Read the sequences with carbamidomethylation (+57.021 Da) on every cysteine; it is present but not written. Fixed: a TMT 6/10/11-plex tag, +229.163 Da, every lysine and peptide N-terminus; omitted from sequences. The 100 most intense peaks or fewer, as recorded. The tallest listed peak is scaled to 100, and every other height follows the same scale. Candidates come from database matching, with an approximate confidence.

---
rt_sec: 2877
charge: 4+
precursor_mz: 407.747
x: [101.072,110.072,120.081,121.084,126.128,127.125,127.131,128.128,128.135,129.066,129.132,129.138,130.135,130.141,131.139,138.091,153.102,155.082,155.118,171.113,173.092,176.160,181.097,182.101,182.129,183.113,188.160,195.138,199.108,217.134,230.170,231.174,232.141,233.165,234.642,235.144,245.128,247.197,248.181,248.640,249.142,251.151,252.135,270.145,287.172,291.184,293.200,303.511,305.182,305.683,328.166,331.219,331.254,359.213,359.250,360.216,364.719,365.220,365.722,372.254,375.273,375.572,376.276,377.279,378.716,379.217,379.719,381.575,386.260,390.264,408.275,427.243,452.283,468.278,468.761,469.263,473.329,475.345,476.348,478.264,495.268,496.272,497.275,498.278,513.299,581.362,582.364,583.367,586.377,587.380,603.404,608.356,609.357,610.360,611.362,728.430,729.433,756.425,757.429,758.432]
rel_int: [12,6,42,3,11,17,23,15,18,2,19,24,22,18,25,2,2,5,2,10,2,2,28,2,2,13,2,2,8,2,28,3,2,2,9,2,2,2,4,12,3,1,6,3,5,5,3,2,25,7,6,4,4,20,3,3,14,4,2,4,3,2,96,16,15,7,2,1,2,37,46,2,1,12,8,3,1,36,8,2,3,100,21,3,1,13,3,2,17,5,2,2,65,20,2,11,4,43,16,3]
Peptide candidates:
1. EHLFPTAQVK	0.99
Elemental formula: C70[13C]8H124N16[15N]2O19; Monoisotopic mass: 1626.9499 Da; Matched intensity: 83%; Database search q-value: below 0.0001; From protein: Short-chain specific acyl-CoA dehydrogenase, mitochondrial (Acads, Q07417); Protein positions: 63-72; Organism: Mus musculus; Measured neutral mass: 1626.959 Da; Residues whose order the peaks leave open: T6-A7
Annotated peaks:
376.28  y1
475.35  y2
603.40  y3
359.21  b1
496.27  b2
248.64  b2^2
609.36  b3
305.18  b3^2
756.43  b4
378.72  b4^2
427.24  b5^2
359.25  y1-17
586.38  y3-17
478.26  b2-18
468.76  b6-18^2
331.22  a1
468.28  a2
581.36  a3
728.43  a4
155.08  TA-18 internal
171.11  PT-28 internal
173.09  TA internal
181.10  PT-18 internal
199.11  PT internal
217.13  FP-28 internal
245.13  FP internal
251.15  HL internal
252.14  PTA-18 internal
270.15  PTA internal
497.28  PTAQV internal
101.07  Q immonium
110.07  H immonium
120.08  F immonium
230.17  whole tag
126.13  tag reporter
127.13  tag reporter
127.13  tag reporter
128.13  tag reporter
128.14  tag reporter
129.13  tag reporter
129.14  tag reporter
130.14  tag reporter
130.14  tag reporter
131.14  tag reporter
121.08  F immonium 13C
182.10  PT-18 internal 13C
231.17  whole tag 13C
249.14  b2^2 13C
305.68  b3^2 13C
360.22  b1 13C
377.28  y1 13C
379.22  b4^2 13C
379.72  b4^2 13C2
469.26  b6-18^2 13C
476.35  y2 13C
498.28  PTAQV internal 13C
582.36  a3 13C
583.37  a3 13C2
587.38  y3-17 13C
610.36  b3 13C
611.36  b3 13C2
729.43  a4 13C
757.43  b4 13C
758.43  b4 13C2

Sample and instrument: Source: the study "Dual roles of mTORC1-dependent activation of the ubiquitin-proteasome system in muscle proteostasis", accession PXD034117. Sample: Mus musculus. Protease for the digest: trypsin. MS/MS acquired on Q Exactive HF.